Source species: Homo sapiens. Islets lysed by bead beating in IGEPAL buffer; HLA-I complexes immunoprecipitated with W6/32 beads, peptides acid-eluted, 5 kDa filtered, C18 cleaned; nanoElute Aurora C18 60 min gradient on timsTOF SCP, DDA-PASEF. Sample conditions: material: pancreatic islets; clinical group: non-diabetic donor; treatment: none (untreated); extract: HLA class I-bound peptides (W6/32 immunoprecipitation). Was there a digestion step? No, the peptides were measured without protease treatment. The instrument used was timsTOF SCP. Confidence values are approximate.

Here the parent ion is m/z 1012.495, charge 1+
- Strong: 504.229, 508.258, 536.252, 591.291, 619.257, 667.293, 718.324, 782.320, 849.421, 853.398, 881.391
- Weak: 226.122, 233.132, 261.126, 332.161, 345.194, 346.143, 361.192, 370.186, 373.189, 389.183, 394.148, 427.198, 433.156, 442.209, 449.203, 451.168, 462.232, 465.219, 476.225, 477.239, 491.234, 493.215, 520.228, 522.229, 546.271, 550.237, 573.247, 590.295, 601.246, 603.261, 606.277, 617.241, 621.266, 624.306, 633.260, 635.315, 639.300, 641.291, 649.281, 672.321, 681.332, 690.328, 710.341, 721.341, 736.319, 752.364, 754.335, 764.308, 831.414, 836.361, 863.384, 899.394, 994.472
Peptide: YPAGFMDVI, 0.99
Modified residues: none; Molecular formula: C48H69N9O13S; Observed mass: 1011.488 Da
What each peak is: 226.12 [int. PAG] | 233.13 [a2] | 261.13 [b2] | 332.16 [b3] | 346.14 [int. MDV] | 361.19 [a4] | 373.19 [int. PAGF] | 389.18 [b4] | 394.15 [int. FMD] | 451.17 [int. GFMD] | 477.24 [y4] | 493.22 [int. FMDV] | 504.23 [int. PAGFM] | 508.26 [a5] | 536.25 [b5] | 619.26 [int. PAGFMD] | 624.31 [y5] | 639.30 [a6] | 649.28 [b6-H2O] | 667.29 [b6] | 681.33 [y6] | 752.36 [y7] | 754.34 [a7] | 764.31 [b7-H2O] | 782.32 [b7] | 831.41 [y8-H2O] | 849.42 [y8] | 853.40 [a8] | 863.38 [b8-H2O] | 881.39 [b8] | 994.47 [prec-H2O]